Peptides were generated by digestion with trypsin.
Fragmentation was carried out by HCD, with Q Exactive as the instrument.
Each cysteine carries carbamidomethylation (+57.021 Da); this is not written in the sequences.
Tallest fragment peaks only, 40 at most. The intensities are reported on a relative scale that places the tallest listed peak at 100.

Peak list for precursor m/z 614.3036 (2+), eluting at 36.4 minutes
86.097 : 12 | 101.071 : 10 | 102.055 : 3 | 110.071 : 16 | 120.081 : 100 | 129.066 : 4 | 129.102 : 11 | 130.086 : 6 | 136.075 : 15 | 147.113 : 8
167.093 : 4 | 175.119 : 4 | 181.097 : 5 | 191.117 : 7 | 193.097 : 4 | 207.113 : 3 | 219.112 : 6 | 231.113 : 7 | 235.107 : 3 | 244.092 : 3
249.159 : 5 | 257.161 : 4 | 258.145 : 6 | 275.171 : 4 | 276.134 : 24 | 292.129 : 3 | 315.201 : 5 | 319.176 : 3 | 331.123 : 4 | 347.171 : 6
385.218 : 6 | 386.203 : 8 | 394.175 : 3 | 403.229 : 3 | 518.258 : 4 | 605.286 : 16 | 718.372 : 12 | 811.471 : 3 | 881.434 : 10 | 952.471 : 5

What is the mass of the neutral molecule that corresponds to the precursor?
1226.593 Da, where the mass equals 2 times (m/z − 1.00728).

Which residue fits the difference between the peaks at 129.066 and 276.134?
With a residue mass of 147.068, phenylalanine (F) matches the gap of 147.068.

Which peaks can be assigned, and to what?
immonium F 120.081, b3 276.134, y5 605.286, immonium Y 136.075, immonium L/I 86.097, y6 718.372, y1-H2O 129.102, a2 101.071, y7 881.434, y1 147.113, y3-NH3 386.203, int(AF-CO) 191.117, y3-H2O 385.218, int(AF) 219.112, b4 347.171, y1-NH3 130.086, y2-NH3 258.145, y8 952.471, y2 275.171, y4 518.258, int(SDQ) 331.123, b2 129.066, y2-H2O 257.161, a4 319.176, y3 403.229, int(AY) 235.107, int(AY-CO) 207.113, int(DQ) 244.092

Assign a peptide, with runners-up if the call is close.
GAFAYISDQQK [almost certain]